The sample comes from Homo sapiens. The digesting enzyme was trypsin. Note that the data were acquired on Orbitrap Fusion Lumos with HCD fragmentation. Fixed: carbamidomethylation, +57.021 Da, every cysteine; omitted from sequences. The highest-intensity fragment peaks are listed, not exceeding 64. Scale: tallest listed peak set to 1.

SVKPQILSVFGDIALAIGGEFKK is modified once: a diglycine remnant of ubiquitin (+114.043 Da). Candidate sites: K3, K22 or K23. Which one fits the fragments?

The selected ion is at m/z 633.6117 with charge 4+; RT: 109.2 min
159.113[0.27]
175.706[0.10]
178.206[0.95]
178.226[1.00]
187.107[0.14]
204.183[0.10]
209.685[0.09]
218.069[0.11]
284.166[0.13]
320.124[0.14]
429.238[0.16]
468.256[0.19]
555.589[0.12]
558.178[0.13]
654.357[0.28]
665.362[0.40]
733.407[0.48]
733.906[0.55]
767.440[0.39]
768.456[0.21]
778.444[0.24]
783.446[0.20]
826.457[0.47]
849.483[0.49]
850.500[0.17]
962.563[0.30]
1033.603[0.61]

Modification site K3, peptide SVK(gg)PQILSVFGDIALAIGGEFKK. Looking at y14++ at 733.407, y8 at 849.483 and y10 at 1033.603, the match is with K3, not with K22. Ion(s) y14++ at 733.407, y8 at 849.483 and y10 at 1033.603: match for K3, no match for K23.

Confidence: very strong, 99%
Identified fragments: 159.113 a2 | 187.107 b2 | 320.124 int(FGD) | 468.256 int(K(gg)PQ) | 654.357 b5 | 665.362 y6 | 733.407 y14++ | 733.906 y14++ iso1 | 767.440 b6 | 778.444 y7 | 826.457 y16++ | 849.483 y8 | 962.563 y9 | 1033.603 y10